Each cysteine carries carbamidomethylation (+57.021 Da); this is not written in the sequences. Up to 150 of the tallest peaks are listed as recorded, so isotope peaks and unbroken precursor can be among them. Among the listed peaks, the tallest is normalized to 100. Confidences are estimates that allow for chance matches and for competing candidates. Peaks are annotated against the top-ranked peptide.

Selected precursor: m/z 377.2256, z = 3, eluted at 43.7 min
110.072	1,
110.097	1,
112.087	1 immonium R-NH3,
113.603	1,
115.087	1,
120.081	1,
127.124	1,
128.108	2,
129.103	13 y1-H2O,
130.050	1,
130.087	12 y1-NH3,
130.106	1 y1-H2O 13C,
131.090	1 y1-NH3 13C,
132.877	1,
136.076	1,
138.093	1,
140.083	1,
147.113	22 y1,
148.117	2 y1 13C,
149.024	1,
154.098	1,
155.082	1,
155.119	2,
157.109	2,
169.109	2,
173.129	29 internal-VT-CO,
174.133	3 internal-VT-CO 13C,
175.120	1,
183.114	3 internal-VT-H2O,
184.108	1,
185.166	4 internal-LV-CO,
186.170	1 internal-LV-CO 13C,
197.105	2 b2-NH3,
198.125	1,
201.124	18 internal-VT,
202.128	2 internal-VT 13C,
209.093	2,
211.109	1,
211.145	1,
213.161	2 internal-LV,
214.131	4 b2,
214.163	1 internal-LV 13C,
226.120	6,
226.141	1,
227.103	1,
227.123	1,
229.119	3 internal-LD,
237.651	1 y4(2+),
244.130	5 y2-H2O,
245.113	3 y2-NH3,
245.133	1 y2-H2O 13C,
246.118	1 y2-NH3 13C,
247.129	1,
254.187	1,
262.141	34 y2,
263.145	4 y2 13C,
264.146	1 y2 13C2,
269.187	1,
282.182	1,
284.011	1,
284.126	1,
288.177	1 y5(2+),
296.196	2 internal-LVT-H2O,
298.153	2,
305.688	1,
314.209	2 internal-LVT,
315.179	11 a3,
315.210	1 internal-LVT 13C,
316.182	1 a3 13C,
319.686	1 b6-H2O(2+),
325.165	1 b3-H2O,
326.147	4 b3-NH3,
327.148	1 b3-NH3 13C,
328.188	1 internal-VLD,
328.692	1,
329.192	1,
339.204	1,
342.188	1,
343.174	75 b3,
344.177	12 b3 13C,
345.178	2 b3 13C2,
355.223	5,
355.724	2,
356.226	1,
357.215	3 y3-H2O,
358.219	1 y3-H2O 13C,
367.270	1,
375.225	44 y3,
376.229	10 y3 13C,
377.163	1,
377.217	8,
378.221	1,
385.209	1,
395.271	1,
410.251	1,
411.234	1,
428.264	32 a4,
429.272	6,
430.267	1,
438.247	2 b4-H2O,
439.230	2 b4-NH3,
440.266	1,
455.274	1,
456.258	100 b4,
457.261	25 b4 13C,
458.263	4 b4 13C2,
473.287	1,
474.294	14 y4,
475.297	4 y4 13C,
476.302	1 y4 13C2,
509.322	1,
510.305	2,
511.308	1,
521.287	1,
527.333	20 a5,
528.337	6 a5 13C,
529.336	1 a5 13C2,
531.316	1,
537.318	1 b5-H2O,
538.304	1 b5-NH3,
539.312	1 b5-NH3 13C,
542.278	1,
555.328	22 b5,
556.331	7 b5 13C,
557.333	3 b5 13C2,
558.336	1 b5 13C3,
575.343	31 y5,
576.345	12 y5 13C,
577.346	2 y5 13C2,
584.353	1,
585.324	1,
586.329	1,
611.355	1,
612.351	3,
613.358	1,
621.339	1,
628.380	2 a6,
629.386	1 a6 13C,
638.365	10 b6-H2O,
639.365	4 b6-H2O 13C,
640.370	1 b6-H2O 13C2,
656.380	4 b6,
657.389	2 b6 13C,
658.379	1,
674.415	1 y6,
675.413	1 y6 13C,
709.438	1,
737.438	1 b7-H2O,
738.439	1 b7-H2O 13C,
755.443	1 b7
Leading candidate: RGELVTVLDK
Conf.: 99%
Could also be: none in contention
Elemental formula: C49H88N14O16
Calculated monoisotopic mass: 1128.6503 Da
Mass error: +4.2 ppm
Bond coverage: 8 of 9
From protein: Long-chain fatty acid transport protein 6 (SLC27A6, Q9Y2P4)
Location: 50-59
Organism: Homo sapiens
Measured neutral mass: 1128.655 Da
Order not shown by the fragments: R1-G2

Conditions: The specimen is from Homo sapiens. Protease used: trypsin. MS2 fragmentation method: HCD.